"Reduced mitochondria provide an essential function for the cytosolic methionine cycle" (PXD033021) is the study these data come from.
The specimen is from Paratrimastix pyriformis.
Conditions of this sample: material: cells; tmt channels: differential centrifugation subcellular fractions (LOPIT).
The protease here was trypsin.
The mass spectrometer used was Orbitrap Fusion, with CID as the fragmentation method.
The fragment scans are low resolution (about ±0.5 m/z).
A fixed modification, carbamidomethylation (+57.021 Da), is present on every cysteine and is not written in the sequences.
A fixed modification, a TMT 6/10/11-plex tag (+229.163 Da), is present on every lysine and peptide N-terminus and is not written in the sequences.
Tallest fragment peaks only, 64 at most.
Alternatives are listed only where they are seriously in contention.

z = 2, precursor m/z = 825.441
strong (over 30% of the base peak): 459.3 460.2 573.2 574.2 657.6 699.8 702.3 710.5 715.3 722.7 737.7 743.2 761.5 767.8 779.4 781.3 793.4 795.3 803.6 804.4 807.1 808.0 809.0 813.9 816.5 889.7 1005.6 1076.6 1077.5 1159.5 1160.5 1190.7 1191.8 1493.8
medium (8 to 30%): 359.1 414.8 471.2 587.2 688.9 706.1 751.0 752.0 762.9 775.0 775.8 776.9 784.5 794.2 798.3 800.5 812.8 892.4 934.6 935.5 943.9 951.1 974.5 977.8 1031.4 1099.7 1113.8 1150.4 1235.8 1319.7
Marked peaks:
mz,ion
459.3,y4+
889.7,y8+
1077.5,y10+ +ST
1190.7,y11+ +L
573.2,b3+ +TEL
761.5,b5+ +ST
892.4,b6+ +M
1005.6,b7+ +L
1076.6,b8+ +A
1191.8,b9+ +D
1319.7,y12+ or b10+
816.5,precursor-H2O++
Candidate: TELSTMLADQVGR [very high, 99%]
Mods: only the fixed ones; Explained intensity: 24%; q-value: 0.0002; Protein: Uncharacterized protein (PAPYR_5296, A0ABQ8UHS0); Location: 258-270